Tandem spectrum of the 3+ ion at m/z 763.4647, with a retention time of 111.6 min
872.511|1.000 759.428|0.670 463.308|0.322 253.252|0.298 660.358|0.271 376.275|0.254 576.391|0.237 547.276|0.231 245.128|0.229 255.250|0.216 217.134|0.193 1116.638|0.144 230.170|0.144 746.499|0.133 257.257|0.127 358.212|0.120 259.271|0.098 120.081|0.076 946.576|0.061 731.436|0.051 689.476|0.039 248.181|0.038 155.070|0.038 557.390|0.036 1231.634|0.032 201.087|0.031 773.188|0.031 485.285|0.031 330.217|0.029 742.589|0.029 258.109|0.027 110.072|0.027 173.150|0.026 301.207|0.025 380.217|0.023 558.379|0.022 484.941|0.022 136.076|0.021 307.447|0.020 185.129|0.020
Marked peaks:
872.511  b6
759.428  b5
463.308  y2
660.358  b4
376.275  y1
576.391  y3
547.276  b3
245.128  int. PF
217.134  int. PF-28
1116.638  b8
230.170  cleaved tag
746.499  y5
358.212  int. LPF
120.081  F immonium
946.576  y7
731.436  a5
689.476  y4
201.087  int. AE
258.109  int. AEG
301.207  b1
558.379  y3-18
185.129  int. LA
Hits:
- [TMT6plex]-AMDIVLPFLLAEGILSK[TMT6plex] (high)
Chemical formula: C102[13C]8H184N20[15N]2O27S | Precursor error: +4.0 ppm | Bond coverage: 12 of 16 | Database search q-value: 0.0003 | Source protein: ARM repeat superfamily protein (KIW84_020607, A0A9D4Y5J2) | Position in protein: 1216-1232 | Protein's organism: Pisum sativum | Residues whose order the peaks leave open: M2-D3, P7-F8, A11-E12

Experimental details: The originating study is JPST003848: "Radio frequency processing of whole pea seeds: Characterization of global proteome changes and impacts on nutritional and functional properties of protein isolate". Source organism: Lathyrus oleraceus subsp. oleraceus. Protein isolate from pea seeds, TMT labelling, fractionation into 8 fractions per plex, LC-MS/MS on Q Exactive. Experimental condition: material: seed protein isolate. Proteolysis: trypsin. Spectrometer: Q Exactive.